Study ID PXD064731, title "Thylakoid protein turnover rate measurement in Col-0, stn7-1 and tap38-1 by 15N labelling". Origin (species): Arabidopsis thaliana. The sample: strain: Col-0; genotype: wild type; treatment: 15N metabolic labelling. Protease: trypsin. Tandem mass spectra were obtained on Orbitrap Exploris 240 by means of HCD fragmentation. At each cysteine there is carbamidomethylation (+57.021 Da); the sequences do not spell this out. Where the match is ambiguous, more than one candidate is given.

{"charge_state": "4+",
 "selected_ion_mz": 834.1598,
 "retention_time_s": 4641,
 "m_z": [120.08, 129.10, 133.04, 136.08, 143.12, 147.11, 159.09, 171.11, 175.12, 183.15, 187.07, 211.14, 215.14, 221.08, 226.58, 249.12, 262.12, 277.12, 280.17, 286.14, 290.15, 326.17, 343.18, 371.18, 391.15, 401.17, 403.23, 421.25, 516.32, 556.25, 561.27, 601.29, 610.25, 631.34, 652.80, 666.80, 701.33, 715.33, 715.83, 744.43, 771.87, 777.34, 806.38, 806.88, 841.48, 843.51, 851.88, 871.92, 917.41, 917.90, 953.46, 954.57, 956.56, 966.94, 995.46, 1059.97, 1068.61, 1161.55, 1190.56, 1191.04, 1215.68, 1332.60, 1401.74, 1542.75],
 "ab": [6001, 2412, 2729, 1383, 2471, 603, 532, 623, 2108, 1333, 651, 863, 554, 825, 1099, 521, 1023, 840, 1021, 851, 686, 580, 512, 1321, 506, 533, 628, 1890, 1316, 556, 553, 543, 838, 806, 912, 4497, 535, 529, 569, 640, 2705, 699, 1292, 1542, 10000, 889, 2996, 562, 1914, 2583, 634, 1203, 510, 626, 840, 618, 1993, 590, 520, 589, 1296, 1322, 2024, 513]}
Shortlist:
1) KMDNCKPCGGAIPLCMVGEFNLPLDIIDR 0.99
Elemental formula: C142H233N39O43S5
Share of listed intensity explained: 73%
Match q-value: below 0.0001
From protein: Geranylgeranyl diphosphate reductase, chloroplastic (CHLP, Q9CA67)
Location: 87-115
Matched peaks: F immonium = 120.08 | C(cam) immonium = 133.04 | y1 = 175.12 | internal-IP-CO = 183.15 | internal-GE = 187.07 | internal-IP = 211.14 | internal-EF-CO = 249.12 | internal-FN = 262.12 | internal-EF = 277.12 | internal-VGE = 286.14 | y2 = 290.15 | internal-PLD = 326.17 | internal-PLC = 371.18 | y3 = 403.23 | y7++ = 421.25 | y4 = 516.32 | internal-PLCMV = 601.29 | b11++ = 610.25 | y5 = 631.34 | b12++ = 666.80 | b13++ = 715.33 | b13++ isotope = 715.83 | y6 = 744.43 | b14++ = 771.87 | b6 = 777.34 | y7 = 841.48 | b15++ = 851.88 | b16++ = 917.41 | b16++ isotope = 917.90 | y8 = 954.57 | b17++ = 966.94 | b18++ = 995.46 | b19++ = 1059.97 | y9 = 1068.61 | y10 = 1215.68 | b12 = 1332.60 | y12 = 1401.74 | b14 = 1542.75